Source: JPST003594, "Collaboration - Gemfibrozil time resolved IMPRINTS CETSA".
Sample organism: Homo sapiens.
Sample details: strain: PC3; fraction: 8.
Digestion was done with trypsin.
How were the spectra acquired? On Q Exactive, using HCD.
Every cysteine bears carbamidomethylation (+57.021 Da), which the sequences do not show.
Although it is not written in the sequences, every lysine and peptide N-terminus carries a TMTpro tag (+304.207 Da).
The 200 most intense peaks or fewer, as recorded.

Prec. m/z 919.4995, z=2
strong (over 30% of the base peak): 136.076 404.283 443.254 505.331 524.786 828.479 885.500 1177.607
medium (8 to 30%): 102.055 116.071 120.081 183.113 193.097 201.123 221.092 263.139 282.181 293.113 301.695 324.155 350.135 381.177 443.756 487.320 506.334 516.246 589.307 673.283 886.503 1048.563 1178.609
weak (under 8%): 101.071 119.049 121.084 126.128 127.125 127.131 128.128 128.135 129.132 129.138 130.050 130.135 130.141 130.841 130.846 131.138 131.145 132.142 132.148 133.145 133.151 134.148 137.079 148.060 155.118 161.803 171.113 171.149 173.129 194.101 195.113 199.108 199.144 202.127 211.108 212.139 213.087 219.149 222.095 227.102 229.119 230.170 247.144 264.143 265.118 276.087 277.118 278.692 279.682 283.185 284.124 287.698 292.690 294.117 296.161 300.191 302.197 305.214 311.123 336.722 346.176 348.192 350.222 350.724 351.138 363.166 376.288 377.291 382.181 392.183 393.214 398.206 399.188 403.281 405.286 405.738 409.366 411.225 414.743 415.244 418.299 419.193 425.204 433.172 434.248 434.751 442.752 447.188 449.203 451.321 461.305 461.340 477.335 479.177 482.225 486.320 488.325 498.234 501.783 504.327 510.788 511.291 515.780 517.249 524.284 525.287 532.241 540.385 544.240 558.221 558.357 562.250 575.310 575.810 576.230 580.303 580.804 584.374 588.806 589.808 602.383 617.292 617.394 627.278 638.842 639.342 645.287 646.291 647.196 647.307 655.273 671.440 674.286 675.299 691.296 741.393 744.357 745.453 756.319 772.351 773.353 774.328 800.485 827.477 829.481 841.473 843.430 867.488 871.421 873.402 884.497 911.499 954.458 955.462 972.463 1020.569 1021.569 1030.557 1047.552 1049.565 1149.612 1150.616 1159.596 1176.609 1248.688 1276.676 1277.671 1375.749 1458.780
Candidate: VTPPEGYEVVTVFP (prob. 0.99)
Theoretical neutral mass: 1836.9834 Da
Intensity explained: 74%
Bonds covered: 11 of 13
Protein: PDZ and LIM domain protein 1 (PDLIM1, O00151)
Location: 315-328
Organism: Homo sapiens
Precursor neutral mass: 1836.984 Da
Stretches of unproven order: P4-E5, T11-V12
Ion assignments:
116.071	y1
263.139	y2
404.283	b1
505.331	b2
602.383	b3
828.479	b5
885.500	b6
1048.563	b7
1177.607	b8
1276.676	b9
1375.749	b10
487.320	b2-H2O
584.374	b3-H2O
867.488	b6-H2O
1030.557	b7-H2O
1159.596	b8-H2O
1458.780	b11-H2O
376.288	a1
477.335	a2
800.485	a5
1020.569	a7
1149.612	a8
1248.688	a9
171.113	int. TP-CO
171.149	int. VV-CO
173.129	int. VT-CO
183.113	int. VT-H2O
193.097	int. GY-CO
195.113	int. PP
199.108	int. TP
199.144	int. VV
201.123	int. VT
211.108	int. EV-H2O
219.149	int. VF-CO
221.092	int. GY
227.102	int. PE
229.119	int. EV
247.144	int. VF
265.118	int. YE-CO
282.181	int. VVT-H2O
284.124	int. PEG
293.113	int. YE
296.161	int. TPP
300.191	int. VVT
324.155	int. PPE
348.192	int. TVF
350.135	int. EGY
381.177	int. PPEG
392.183	int. YEV
425.204	int. TPPE
447.188	int. PEGY
449.203	int. GYEV
479.177	int. EGYE
544.240	int. PPEGY
576.230	int. PEGYE
673.283	int. PPEGYE
675.299	int. PEGYEV
102.055	imm. E
120.081	imm. F
136.076	imm. Y
305.214	whole tag
126.128	reporter
127.125	reporter
127.131	reporter
128.128	reporter
128.135	reporter
129.132	reporter
129.138	reporter
130.135	reporter
130.141	reporter
131.138	reporter
131.145	reporter
132.142	reporter
132.148	reporter
133.145	reporter
133.151	reporter
134.148	reporter
121.084	imm. F M+1
137.079	imm. Y M+1
194.101	int. GY-CO M+1
202.127	int. VT M+1
222.095	int. GY M+1
264.143	y2 M+1
283.185	int. VVT-H2O M+1
294.117	int. YE M+1
351.138	int. EGY M+1
377.291	a1 M+1
382.181	int. PPEG M+1
405.286	b1 M+1
488.325	b2-H2O M+1
506.334	b2 M+1
674.286	int. PPEGYE M+1
829.481	b5 M+1
886.503	b6 M+1
1021.569	a7 M+1
1049.565	b7 M+1
1150.616	a8 M+1
1178.609	b8 M+1
1277.671	b9 M+1